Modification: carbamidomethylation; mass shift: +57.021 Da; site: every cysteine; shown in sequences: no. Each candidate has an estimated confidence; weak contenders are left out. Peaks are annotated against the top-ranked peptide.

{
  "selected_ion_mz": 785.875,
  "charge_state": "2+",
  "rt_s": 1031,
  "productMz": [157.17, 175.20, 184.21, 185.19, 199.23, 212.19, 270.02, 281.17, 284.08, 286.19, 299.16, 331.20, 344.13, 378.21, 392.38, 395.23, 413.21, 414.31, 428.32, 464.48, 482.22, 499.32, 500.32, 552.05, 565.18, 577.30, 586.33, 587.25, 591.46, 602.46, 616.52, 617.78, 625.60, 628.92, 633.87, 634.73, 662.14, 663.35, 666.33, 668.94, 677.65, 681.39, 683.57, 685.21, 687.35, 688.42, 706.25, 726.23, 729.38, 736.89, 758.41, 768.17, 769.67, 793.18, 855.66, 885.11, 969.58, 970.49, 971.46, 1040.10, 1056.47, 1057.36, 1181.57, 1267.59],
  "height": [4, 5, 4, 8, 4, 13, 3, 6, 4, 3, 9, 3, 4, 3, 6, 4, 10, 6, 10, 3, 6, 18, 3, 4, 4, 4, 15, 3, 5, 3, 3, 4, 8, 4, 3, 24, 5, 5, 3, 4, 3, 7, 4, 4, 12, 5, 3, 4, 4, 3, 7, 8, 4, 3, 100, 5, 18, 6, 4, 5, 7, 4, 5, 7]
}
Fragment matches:
157.17 → y1-H2O
175.20 → y1
286.19 → b3-H2O
428.32 → y9^2+
482.22 → y5-NH3
499.32 → y5
500.32 → y5 M+1
586.33 → y6
587.25 → y6 M+1
625.60 → y13-H2O^2+
634.73 → y13^2+
687.35 → y7
758.41 → y8
855.66 → y9
969.58 → y10
970.49 → y10 M+1
1056.47 → y11
1057.36 → y11 M+1
1267.59 → y13
Putative peptide: ESSPNSNPATSPGGIR
Reliability: very high, 99%
Explained intensity: 55%
Cleavages seen: 9 of 15
Organism: Homo sapiens
Observed mass: 1569.735 Da
Residues whose order the peaks leave open: E1-S3, P4-N5, P12-I15

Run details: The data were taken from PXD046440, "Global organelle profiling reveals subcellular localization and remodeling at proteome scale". Species in the dataset: Homo sapiens and Human coronavirus OC43. Digestion of the proteins employed trypsin. Data were collected with HCD fragmentation on Orbitrap Fusion Lumos. MS2 resolution: low (0.5 m/z tolerance).